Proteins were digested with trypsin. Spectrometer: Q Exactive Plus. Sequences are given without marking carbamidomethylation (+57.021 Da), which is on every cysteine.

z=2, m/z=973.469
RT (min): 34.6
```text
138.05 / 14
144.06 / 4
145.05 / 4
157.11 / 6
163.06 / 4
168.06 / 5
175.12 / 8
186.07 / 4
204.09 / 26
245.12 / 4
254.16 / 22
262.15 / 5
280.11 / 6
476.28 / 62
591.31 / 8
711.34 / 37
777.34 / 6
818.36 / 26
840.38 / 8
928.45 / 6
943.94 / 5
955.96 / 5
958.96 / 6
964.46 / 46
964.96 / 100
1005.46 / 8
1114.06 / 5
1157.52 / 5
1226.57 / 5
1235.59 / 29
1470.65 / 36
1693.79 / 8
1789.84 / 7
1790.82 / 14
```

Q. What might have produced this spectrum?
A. RPSPSADECLIEDTLSR (0.99)

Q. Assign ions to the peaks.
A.
mz,ion
964.96,precursor-17^2+
476.28,y4
964.46,precursor-18^2+
711.34,b7
1470.65,b13
1235.59,y10
254.16,b2
591.31,y5
175.12,y1
840.38,b8
1789.84,y16
157.11,y1-18
777.34,b14-18^2+
1226.57,b11
262.15,y2
245.12,y2-17